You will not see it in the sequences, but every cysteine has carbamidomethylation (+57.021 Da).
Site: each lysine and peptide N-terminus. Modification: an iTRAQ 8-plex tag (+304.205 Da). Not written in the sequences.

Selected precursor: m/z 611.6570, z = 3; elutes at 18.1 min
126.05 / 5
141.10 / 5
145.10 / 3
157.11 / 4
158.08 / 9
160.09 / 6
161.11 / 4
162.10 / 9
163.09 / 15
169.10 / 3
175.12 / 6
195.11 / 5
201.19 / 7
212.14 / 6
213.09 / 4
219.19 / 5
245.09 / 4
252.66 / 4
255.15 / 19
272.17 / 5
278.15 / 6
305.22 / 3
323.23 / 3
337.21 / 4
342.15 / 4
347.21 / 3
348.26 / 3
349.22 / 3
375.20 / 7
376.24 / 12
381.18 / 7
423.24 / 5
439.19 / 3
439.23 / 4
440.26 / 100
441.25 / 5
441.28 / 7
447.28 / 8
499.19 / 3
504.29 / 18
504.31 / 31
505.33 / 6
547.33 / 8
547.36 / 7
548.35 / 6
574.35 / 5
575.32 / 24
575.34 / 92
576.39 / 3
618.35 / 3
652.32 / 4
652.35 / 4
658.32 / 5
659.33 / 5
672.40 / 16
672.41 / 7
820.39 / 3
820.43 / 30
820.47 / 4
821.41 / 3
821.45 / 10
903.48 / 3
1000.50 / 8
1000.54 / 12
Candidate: AAGAPPPM(+15.99)PAPDPAPR
Estimated probability: 99%
Mods: oxidation on M8
Formula: C74[13C]7H129N22[15N]O23S
Monoisotopic mass: 1831.9558 Da
Intensity explained: 56%
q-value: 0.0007
Organism: Felis catus
Measured neutral mass: 1831.949 Da
Order not shown by the fragments: P6-M8, P9-A10, P13-A14
Ion assignments:
175.12: y_1
272.17: y_2
440.26: y_4
278.15: y_5++
652.35: y_6
820.43: y_8
376.24: b_1
447.28: b_2
504.31: b_3
575.34: b_4
672.40: b_5
157.11: y_1-H2O
255.15: y_2-NH3
423.24: y_4-NH3
348.26: a_1
141.10: int. AP-CO
169.10: int. AP
195.11: int. PP
342.15: int. PPM(+15.99)

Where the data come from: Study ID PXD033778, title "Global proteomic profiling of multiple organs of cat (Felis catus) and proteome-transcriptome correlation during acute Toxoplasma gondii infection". Sample from Felis catus. Experimental condition: time: 7 days post-infection. Protein digestion was performed with trypsin. Mass spectrometer used: TripleTOF 5600.